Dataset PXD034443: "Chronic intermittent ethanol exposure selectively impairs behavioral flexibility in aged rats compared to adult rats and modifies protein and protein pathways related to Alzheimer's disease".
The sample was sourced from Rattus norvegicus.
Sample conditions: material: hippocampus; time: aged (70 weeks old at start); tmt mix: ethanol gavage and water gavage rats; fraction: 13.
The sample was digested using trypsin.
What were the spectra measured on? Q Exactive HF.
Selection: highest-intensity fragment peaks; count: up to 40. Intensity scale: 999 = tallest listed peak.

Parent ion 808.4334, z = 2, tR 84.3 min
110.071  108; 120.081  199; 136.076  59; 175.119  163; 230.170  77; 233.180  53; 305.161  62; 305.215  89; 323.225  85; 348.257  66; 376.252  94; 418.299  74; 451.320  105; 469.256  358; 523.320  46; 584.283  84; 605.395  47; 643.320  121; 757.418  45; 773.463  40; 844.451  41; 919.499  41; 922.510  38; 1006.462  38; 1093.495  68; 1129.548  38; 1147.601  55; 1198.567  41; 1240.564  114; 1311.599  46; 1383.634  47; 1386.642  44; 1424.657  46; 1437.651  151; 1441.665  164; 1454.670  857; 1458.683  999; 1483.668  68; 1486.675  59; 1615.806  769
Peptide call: [TMTpro]-LVNGC[Carbamidomethyl]ALN[Deamidated]FFR (99%)
Cleavages seen: 5 of 10 | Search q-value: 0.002 | Protein: NADH dehydrogenase [ubiquinone] 1 alpha subcomplex subunit 8 (Ndufa8, F7EXQ7) | Neutral mass: 1614.852 Da
Peak identities:
110.071  108 (unassigned); 120.081  199 (imm F); 136.076  59 (unassigned); 175.119  163 (y1); 230.170  77 (unassigned); 233.180  53 (unassigned); 305.161  62 (y2-NH3); 305.215  89 (whole tag); 323.225  85 (unassigned); 348.257  66 (unassigned); 376.252  94 (unassigned); 418.299  74 (b1); 451.320  105 (unassigned); 469.256  358 (y3); 523.320  46 (unassigned); 584.283  84 (y4); 605.395  47 (unassigned); 643.320  121 (unassigned); 757.418  45 (unassigned); 773.463  40 (unassigned); 844.451  41 (unassigned); 919.499  41 (b6); 922.510  38 (unassigned); 1006.462  38 (unassigned); 1093.495  68 (unassigned); 1129.548  38 (unassigned); 1147.601  55 (b8); 1198.567  41 (y10); 1240.564  114 (unassigned); 1311.599  46 (unassigned); 1383.634  47 (unassigned); 1386.642  44 (unassigned); 1424.657  46 (unassigned); 1437.651  151 (unassigned); 1441.665  164 (unassigned); 1454.670  857 (unassigned); 1458.683  999 (unassigned); 1483.668  68 (unassigned); 1486.675  59 (unassigned); 1615.806  769 (unassigned)